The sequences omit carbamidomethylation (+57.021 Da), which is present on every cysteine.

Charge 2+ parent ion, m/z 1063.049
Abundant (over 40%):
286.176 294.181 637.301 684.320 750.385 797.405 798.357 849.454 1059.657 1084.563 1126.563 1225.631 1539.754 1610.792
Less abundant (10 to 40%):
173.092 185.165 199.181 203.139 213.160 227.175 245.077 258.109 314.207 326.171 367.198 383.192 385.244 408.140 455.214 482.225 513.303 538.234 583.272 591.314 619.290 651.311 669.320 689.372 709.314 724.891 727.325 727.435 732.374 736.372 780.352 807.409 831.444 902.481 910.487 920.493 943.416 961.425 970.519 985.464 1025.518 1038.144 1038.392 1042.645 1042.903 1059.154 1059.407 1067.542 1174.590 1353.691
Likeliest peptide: IVTYCLVAGGTGPLDEYLIA (very likely)
PTMs: only the fixed ones; Monoisotopic mass: 2124.0813 Da; Matched intensity: 25%; Bonds covered: 7 of 19; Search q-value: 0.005; Protein: C-phycocyanin alpha subunit (cpcA, Q54715); Protein positions: 94-113; Protein's organism: Synechocystis sp.; Observed mass: 2124.083 Da; Residues the ladder does not order: I1-V2, Y4-C5, G9-L18, I19-A20
Identified fragments: 185.165 is a2, 203.139 is y2, 213.160 is b2, 314.207 is b3, 326.171 is int PLD, 383.192 is int GPLD, 408.140 is int DEY, 455.214 is int PLDE, 538.234 is int TYCL, 619.290 is b5-H2O, 637.301 is b5, 732.374 is b6-H2O, 750.385 is b6, 831.444 is b7-H2O, 849.454 is b7, 902.481 is b8-H2O, 920.493 is b8, 1174.590 is b12-H2O

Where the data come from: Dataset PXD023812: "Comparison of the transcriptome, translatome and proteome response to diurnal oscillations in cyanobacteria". The specimen is from Synechocystis sp. PCC 6803 substr. GT-I. Recorded for this sample: strain: PCC 6803 substrain GT-I; material: cells; medium: BG-11; setting: turbidostat photobioreactor, artificial day-night light regime, 7% CO2. Cleavage enzyme: trypsin. Setup: Q Exactive HF, HCD.